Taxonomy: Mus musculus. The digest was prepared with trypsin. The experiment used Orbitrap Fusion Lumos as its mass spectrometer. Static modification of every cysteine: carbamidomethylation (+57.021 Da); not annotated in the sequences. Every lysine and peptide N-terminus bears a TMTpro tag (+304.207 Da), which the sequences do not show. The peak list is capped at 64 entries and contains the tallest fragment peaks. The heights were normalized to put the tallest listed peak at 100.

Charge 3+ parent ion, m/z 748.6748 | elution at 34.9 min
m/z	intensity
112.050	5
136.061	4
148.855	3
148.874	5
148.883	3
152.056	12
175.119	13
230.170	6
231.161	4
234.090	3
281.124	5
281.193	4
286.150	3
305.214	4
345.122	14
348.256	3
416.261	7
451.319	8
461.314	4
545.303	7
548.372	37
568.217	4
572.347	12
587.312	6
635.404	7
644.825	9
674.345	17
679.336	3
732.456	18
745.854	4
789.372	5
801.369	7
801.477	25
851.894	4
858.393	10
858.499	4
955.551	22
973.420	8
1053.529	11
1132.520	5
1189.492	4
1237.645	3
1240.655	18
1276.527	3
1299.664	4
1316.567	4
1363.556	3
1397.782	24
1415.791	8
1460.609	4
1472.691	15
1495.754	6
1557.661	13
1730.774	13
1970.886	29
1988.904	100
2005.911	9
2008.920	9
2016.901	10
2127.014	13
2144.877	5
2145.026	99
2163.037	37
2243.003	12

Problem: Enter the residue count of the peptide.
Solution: Residues: 16.

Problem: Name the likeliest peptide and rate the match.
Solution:
  RQPPSSSEDS[Phospho]DEELQR [almost certain, 99%]

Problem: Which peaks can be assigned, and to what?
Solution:
  175.12 y1
  231.16 b1^2+
  286.15 y2-17
  305.21 tag ion
  416.26 y3
  461.31 b1
  545.30 y4
  572.35 b2-17
  587.31 b8^2+
  644.83 b9^2+
  674.35 y5
  679.34 b10-98^2+
  789.37 y6
  801.37 b12-98^2+
  858.39 y7-98
  973.42 y8-98
  1189.49 y10-98
  1276.53 y11-98
  1363.56 y12-98
  1460.61 y13-98
  1472.69 b11-98
  1557.66 y14-98
  1730.77 b13-98

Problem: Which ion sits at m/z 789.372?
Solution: The peak at m/z 789.372 comes from y6, that is, the last 6 residues (DEELQR), charge 1+.

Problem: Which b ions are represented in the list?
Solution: b1, b8 and b9.

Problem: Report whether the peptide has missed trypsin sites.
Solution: Number missed: 1, directly after R1.